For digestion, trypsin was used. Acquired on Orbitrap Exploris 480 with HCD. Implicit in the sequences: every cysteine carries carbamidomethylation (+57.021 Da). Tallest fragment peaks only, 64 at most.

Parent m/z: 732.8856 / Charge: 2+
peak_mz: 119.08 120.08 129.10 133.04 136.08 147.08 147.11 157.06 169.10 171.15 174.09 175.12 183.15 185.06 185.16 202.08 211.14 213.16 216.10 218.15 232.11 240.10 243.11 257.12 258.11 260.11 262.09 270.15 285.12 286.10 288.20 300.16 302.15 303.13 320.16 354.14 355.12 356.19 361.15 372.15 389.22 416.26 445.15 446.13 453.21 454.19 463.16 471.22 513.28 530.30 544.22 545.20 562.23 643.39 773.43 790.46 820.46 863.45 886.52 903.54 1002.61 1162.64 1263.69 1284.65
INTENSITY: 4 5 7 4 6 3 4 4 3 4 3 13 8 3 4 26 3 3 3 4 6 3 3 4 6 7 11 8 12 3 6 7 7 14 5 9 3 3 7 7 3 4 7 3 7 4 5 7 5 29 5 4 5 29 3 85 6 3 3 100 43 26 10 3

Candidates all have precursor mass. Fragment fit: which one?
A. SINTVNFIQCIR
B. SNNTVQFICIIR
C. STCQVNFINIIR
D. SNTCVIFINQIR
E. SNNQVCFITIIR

Option D: SNTCVIFINQIR.

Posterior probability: 99%
Fragment ions:
y1	175.12
y2	288.20
y3	416.26
y4	530.30
y5	643.39
y6	790.46
y7	903.54
y8	1002.61
y9	1162.64
y10	1263.69
b2	202.08
b3	303.13
b4	463.16
b5	562.23
y4-NH3	513.28
y6-NH3	773.43
y7-NH3	886.52
b2-NH3	185.06
b3-H2O	285.12
b3-NH3	286.10
b4-H2O	445.15
b4-NH3	446.13
b5-H2O	544.22
b5-NH3	545.20
a2	174.09
int VI-CO	185.16
int VI	213.16
int NT	216.10
int CV-CO	232.11
int NQ	243.11
int CV	260.11
int TC	262.09
int INQ	356.19
int TCV	361.15
imm(F)	120.08
imm(C(cam))	133.04